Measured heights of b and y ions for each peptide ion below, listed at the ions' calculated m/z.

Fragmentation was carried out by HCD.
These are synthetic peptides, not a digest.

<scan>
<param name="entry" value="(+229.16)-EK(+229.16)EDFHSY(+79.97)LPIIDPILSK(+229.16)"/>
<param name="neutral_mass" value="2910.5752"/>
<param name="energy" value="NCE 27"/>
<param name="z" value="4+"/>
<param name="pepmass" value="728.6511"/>
<mz_array>1168.6027 1063.5342 1006.0208 960.5402 949.4787 901.5556 892.9366 844.4103 817.0989 787.8683 786.5287 779.4042 741.7095 732.7112 709.3586 689.4759 671.0162 633.3215 622.8374 612.8919 595.6269 576.3918 563.2759 525.5812 480.7737 463.3078 451.2814 393.7680 376.2757 345.2416 288.6996</mz_array>
<intensity_array>3 94 35 2 49 13 6 48 2 6 32 7 33 2 100 15 10 35 2 3 28 90 38 5 3 87 15 72 22 2 3</intensity_array>
<label>"b15++" "b13++" "b12++" "b4+" "b11++" "y6+" "b10++" "b9++" "b16+++" "b8++" "y5+" "b15+++" "b14+++" "y16+++" "b13+++" "y4+" "b12+++" "b11+++" "b6++" "y9++" "b10+++" "y3+" "b9+++" "b8+++" "b4++" "y2+" "y6++" "y5++" "y1+" "y4++" "y3++"</label>
</scan>

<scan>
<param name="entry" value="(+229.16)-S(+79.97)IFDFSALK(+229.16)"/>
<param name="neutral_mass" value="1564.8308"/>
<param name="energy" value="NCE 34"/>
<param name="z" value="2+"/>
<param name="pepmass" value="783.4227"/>
<mz_array>1190.5696 1169.6768 1077.4856 1056.5928 919.4164 909.5243 794.4974 772.3480 657.3210 647.4290 560.3969 489.3598 397.1686 376.2757</mz_array>
<intensity_array>4 24 5 37 7 33 100 37 12 43 32 40 51 84</intensity_array>
<label>"b8+" "y8+" "b7+" "y7+" "b5+" "y6+" "y5+" "b4+" "b3+" "y4+" "y3+" "y2+" "b1+" "y1+"</label>
</scan>

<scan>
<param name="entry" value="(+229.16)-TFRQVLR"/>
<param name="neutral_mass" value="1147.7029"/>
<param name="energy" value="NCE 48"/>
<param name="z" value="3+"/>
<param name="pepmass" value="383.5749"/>
<mz_array>634.3874 515.3300 478.2863 409.7534 387.2714 381.7266 336.2192 331.2179 317.6974 288.2030 175.1190</mz_array>
<intensity_array>3 11 12 2 14 6 2 56 39 28 100</intensity_array>
<label>"b3+" "y4+" "b2+" "y6++" "y3+" "b4++" "y5++" "b1+" "b3++" "y2+" "y1+"</label>
</scan>

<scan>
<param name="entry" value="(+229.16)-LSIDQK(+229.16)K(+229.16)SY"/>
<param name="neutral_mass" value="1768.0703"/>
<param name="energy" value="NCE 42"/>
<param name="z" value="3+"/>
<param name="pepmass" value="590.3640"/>
<mz_array>1226.7145 786.4559 713.9189 658.3973 626.3711 613.8609 556.3474 543.3704 430.2863 343.2543</mz_array>
<intensity_array>9 18 19 100 38 9 34 14 52 39</intensity_array>
<label>"y6+" "b5+" "y8++" "b4+" "y3+" "y6++" "y5++" "b3+" "b2+" "b1+"</label>
</scan>

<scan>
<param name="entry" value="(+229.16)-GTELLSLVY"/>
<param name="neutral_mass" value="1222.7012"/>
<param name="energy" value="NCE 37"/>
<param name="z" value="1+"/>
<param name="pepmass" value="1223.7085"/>
<mz_array>1042.6345 943.5662 830.4821 743.4501 630.3660 517.2819 388.2393 287.1917</mz_array>
<intensity_array>3 7 41 39 71 100 12 7</intensity_array>
<label>"b8+" "b7+" "b6+" "b5+" "b4+" "b3+" "b2+" "b1+"</label>
</scan>

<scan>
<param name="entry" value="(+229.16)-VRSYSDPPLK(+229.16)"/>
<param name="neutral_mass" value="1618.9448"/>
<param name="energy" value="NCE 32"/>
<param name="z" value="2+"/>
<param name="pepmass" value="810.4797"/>
<mz_array>1244.6836 937.4941 683.4653 586.4125 489.3598 485.3397 469.2507 376.2757</mz_array>
<intensity_array>1 88 100 5 1 1 1 6</intensity_array>
<label>"b9+" "b6+" "y4+" "y3+" "y2+" "b2+" "b6++" "y1+"</label>
</scan>

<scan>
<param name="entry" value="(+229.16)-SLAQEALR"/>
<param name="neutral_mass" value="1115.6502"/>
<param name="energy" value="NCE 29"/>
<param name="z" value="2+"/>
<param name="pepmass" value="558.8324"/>
<mz_array>942.5458 829.4617 800.4625 758.4246 687.3784 629.3820 501.3234 430.2863 359.2401 317.2022 288.2030 175.1190</mz_array>
<intensity_array>65 86 23 100 28 21 27 23 58 23 6 98</intensity_array>
<label>"b7+" "b6+" "y7+" "b5+" "y6+" "b4+" "b3+" "b2+" "y3+" "b1+" "y2+" "y1+"</label>
</scan>

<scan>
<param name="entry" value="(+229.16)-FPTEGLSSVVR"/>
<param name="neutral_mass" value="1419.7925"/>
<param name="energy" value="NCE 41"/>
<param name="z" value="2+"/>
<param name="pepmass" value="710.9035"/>
<mz_array>1147.6196 1048.5513 1044.5684 961.5192 947.5156 874.4872 846.4680 761.4031 717.4254 704.3817 660.4039 575.3391 547.3198 474.2914 460.2878 377.2386 373.2558 274.1874 175.1190</mz_array>
<intensity_array>3 12 100 8 14 11 18 38 41 14 1 7 9 2 7 77 4 7 67</intensity_array>
<label>"b9+" "b8+" "y10+" "b7+" "y9+" "b6+" "y8+" "b5+" "y7+" "b4+" "y6+" "b3+" "y5+" "b2+" "y4+" "b1+" "y3+" "y2+" "y1+"</label>
</scan>

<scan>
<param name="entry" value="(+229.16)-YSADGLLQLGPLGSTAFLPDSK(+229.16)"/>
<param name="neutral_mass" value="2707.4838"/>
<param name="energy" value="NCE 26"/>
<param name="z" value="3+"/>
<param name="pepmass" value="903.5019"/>
<mz_array>1518.8365 1461.8151 1457.8202 1251.6782 1247.6833 1194.6567 1190.6619 1158.6361 1107.6248 1077.5778 1006.5771 949.5192 935.5400 836.4351 816.4639 788.4716 759.9219 731.4112 723.3511 675.3875 666.3297 578.3347 463.3078 394.7394 376.2757 338.1974</mz_array>
<intensity_array>2 3 4 7 21 4 23 2 6 21 12 17 28 16 3 18 6 11 2 100 4 3 10 3 5 8</intensity_array>
<label>"y13+" "y12+" "b12+" "y10+" "b10+" "y9+" "b9+" "y21++" "y8+" "b8+" "y7+" "b7+" "y6+" "b6+" "y14++" "y5+" "y13++" "y12++" "b5+" "y4+" "b4+" "y3+" "y2+" "y5++" "y1+" "y4++"</label>
</scan>

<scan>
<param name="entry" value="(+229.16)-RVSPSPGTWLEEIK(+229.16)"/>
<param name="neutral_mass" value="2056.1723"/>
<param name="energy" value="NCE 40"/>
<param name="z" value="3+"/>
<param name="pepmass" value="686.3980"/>
<mz_array>1568.8270 1439.7844 1310.7418 1301.7302 1204.6775 1197.6577 1147.6560 1046.6084 1011.5784 910.5308 860.5291 853.5093 784.9172 756.4565 747.4450 720.3959 655.8746 618.4024 599.3325 572.3718 506.2929 489.3598 485.3397 455.7690 427.2583 386.2713 378.7319 376.2757 286.6895 245.1835 193.6393</mz_array>
<intensity_array>1 1 1 1 2 10 1 8 31 14 41 2 6 17 82 12 9 53 30 6 39 62 4 23 3 10 11 100 4 1 3</intensity_array>
<label>"b12+" "b11+" "b10+" "y9+" "y8+" "b9+" "y7+" "y6+" "b8+" "b7+" "y5+" "b6+" "b12++" "b5+" "y4+" "b11++" "b10++" "y3+" "b9++" "b3+" "b8++" "y2+" "b2+" "b7++" "b6++" "b1+" "b5++" "y1+" "b3++" "y2++" "b1++"</label>
</scan>

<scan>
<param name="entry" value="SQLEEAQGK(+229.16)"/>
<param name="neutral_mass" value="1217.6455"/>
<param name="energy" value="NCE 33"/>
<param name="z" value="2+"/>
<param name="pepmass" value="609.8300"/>
<mz_array>1003.5621 890.4781 761.4355 658.3043 632.3929 587.2672 561.3558 458.2245 433.2972 376.2757 329.1819 216.0979</mz_array>
<intensity_array>21 42 51 5 70 6 61 15 96 21 30 100</intensity_array>
<label>"y7+" "y6+" "y5+" "b6+" "y4+" "b5+" "y3+" "b4+" "y2+" "y1+" "b3+" "b2+"</label>
</scan>

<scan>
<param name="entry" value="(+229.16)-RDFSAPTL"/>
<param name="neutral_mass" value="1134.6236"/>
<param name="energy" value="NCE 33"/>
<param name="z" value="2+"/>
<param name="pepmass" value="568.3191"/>
<mz_array>1004.5363 806.4358 735.3987 648.3667 635.3399 502.7718 501.2982 452.2479 403.7216 401.2395 386.2713 368.2030 330.2024 233.1496 132.1019</mz_array>
<intensity_array>5 71 12 3 5 92 27 82 62 9 6 19 100 24 11</intensity_array>
<label>"b7+" "b5+" "b4+" "b3+" "y6+" "b7++" "b2+" "b6++" "b5++" "y4+" "b1+" "b4++" "y3+" "y2+" "y1+"</label>
</scan>

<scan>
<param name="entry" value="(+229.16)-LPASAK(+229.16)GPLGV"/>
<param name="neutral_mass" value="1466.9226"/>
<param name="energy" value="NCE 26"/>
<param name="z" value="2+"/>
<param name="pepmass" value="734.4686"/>
<mz_array>1125.6830 1028.6301 1026.6711 957.5930 870.5610 799.5239 675.9291 669.4133 647.4184 598.3762 590.8763 563.3451 542.3500 513.8392 511.3441 479.3002 442.2660 440.3070 385.2445 343.2543</mz_array>
<intensity_array>64 2 2 4 3 4 12 3 25 3 2 30 8 11 4 1 2 1 2 100</intensity_array>
<label>"y10+" "y9+" "b6+" "y8+" "y7+" "y6+" "b10++" "b5+" "b9++" "b4+" "b8++" "y10++" "b7++" "b6++" "b3+" "y8++" "y5+" "b2+" "y4+" "b1+"</label>
</scan>